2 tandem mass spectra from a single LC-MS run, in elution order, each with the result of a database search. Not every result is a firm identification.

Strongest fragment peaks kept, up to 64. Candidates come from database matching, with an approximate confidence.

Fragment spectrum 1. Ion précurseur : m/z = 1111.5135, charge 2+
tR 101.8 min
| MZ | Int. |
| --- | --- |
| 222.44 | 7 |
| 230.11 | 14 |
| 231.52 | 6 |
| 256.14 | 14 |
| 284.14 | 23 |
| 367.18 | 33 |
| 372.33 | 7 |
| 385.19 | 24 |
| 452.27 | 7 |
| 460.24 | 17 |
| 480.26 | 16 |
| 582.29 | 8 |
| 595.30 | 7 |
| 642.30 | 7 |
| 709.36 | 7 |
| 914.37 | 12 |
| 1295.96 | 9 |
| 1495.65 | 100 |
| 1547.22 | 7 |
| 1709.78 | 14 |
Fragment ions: 460.24: y4+, 914.37: y7+, 1495.65: y13+, 1709.78: y15+, 230.11: b2+, 709.36: b6-H2O+, 256.14: PW-CO internal, 284.14: PW internal, 367.18: PWT-H2O internal, 385.19: PWT internal, 582.29: PANEAV internal
First choice: TQPWTIPANEAVC(cam)YMPESK - fairly confident

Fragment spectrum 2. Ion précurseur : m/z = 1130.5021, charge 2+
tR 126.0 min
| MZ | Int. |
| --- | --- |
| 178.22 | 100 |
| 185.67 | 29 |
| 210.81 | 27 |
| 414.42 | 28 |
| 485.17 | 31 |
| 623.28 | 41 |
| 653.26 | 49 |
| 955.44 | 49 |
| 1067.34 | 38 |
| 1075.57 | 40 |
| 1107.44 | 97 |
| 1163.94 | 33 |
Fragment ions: 485.17: y4+, 653.26: y6+, 1107.44: y12+, 955.44: b8+
First choice: DPSQNINWVVPEGGGGPAYN(deam)GM - tentative

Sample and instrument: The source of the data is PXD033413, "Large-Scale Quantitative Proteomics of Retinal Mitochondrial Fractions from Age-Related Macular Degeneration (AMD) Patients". The sample comes from Homo sapiens. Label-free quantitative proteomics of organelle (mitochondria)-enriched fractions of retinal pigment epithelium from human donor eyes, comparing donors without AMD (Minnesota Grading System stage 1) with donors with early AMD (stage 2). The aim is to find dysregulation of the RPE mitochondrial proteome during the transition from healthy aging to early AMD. The sample was digested using trypsin. The data come from Orbitrap Fusion Lumos.